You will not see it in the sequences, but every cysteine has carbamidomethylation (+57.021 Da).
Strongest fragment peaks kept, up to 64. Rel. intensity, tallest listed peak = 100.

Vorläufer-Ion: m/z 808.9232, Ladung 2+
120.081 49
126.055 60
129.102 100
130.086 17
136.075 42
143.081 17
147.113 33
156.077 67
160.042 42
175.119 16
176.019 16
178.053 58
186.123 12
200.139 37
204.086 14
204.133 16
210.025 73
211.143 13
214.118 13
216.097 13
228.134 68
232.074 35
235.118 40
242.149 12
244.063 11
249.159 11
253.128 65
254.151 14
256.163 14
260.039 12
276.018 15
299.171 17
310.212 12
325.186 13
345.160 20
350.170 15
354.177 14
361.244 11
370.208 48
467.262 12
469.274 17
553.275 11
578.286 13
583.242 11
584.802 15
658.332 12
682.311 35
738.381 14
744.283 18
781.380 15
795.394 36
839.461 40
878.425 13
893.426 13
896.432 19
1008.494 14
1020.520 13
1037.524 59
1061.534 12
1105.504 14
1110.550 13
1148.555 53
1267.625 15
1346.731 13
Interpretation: AALNVSAETGHVITPH, firm
Precursor mass error: +0.0 ppm; Explained intensity: 25%; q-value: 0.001; Termini: one end was not made by the enzyme; Residues whose order the peaks leave open: A7-V12
Peaks accounted for:
120.081 49 [?]
126.055 60 [?]
129.102 100 [?]
130.086 17 [?]
136.075 42 [?]
143.081 17 [b2]
147.113 33 [?]
156.077 67 [y1]
160.042 42 [?]
175.119 16 [?]
176.019 16 [?]
178.053 58 [?]
186.123 12 [?]
200.139 37 [?]
204.086 14 [?]
204.133 16 [?]
210.025 73 [?]
211.143 13 [?]
214.118 13 [?]
216.097 13 [?]
228.134 68 [?]
232.074 35 [?]
235.118 40 [y2-H2O]
242.149 12 [?]
244.063 11 [?]
249.159 11 [?]
253.128 65 [y2]
254.151 14 [?]
256.163 14 [b3]
260.039 12 [?]
276.018 15 [?]
299.171 17 [ALN internal]
310.212 12 [?]
325.186 13 [?]
345.160 20 [?]
350.170 15 [?]
354.177 14 [y3]
361.244 11 [?]
370.208 48 [b4]
467.262 12 [y4]
469.274 17 [b5]
553.275 11 [?]
578.286 13 [?]
583.242 11 [?]
584.802 15 [?]
658.332 12 [?]
682.311 35 [?]
738.381 14 [b8-H2O]
744.283 18 [?]
781.380 15 [?]
795.394 36 [?]
839.461 40 [?]
878.425 13 [?]
893.426 13 [?]
896.432 19 [b10-H2O]
1008.494 14 [?]
1020.520 13 [?]
1037.524 59 [?]
1061.534 12 [y10]
1105.504 14 [?]
1110.550 13 [?]
1148.555 53 [y11]
1267.625 15 [?]
1346.731 13 [?]

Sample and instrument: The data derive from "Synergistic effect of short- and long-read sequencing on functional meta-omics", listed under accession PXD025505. Conditions of this sample: organism: human gut metagenome; material: feces; clinical group: healthy; extract: protein fraction from sequential DNA/RNA/protein extraction, in-gel tryptic digest. The protease used was trypsin. Tandem mass spectra were obtained on Q Exactive HF.